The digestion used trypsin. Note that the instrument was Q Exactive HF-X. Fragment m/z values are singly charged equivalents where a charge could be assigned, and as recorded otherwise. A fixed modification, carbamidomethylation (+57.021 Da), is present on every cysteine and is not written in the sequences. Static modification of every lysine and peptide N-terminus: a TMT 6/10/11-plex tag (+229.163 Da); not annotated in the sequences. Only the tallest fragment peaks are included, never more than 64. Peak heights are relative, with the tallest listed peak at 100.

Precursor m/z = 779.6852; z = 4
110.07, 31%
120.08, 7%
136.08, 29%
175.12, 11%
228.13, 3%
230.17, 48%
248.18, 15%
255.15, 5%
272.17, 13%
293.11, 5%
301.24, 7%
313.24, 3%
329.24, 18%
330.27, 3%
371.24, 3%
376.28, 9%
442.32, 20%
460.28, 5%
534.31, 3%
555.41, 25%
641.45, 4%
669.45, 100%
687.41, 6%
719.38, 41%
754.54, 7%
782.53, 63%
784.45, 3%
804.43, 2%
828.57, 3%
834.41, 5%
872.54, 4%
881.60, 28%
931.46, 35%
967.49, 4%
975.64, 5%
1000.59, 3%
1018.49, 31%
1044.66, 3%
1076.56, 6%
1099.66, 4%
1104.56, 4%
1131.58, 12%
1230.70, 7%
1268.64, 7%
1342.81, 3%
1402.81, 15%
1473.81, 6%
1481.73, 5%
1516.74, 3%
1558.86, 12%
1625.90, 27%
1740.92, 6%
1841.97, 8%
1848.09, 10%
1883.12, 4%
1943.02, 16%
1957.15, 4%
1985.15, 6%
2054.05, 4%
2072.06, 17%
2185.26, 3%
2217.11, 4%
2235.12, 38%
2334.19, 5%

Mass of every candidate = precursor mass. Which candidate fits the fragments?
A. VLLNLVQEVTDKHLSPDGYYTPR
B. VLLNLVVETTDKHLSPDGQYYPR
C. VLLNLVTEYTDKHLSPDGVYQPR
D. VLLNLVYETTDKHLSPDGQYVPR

The peptide is VLLNLVYETTDKHLSPDGQYVPR (D). b and y ions matched in the spectrum: 10 for A, 10 for B, 22 for C and 27 for D.

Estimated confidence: 99%
Fragment matches:
| m/z | ion |
|---|---|
| 175.12 | y1 +R |
| 272.17 | y2 +P |
| 371.24 | y3 +V |
| 534.31 | y4 +Y |
| 719.38 | y6 +GQ |
| 834.41 | y7 +D |
| 931.46 | y8 +P |
| 1018.49 | y9 +S |
| 1131.58 | y10 +L |
| 1268.64 | y11 +H |
| 1625.90 | y12 +K |
| 1740.92 | y13 +D |
| 1841.97 | y14 +T |
| 1943.02 | y15 +T |
| 2072.06 | y16 +E |
| 2235.12 | y17 +Y |
| 2334.19 | y18 +V |
| 329.24 | b1 +V |
| 442.32 | b2 +L |
| 555.41 | b3 +L |
| 669.45 | b4 +N |
| 782.53 | b5 +L |
| 881.60 | b6 +V |
| 1044.66 | b7 +Y |
| 1848.09 | b12 |
| 1985.15 | b13 +H |
| 2185.26 | b15 +LS |
| 255.15 | y2-NH3 |
| 2054.05 | y16-H2O |
| 2217.11 | y17-H2O |
| 1473.81 | b11-NH3 |
| 301.24 | a1 |
| 641.45 | a4 |
| 754.54 | a5 |
| 1957.15 | a13 |
| 228.13 | internal LN |
| 293.11 | internal YE |
| 110.07 | H immonium |
| 136.08 | Y immonium |
| 230.17 | whole tag |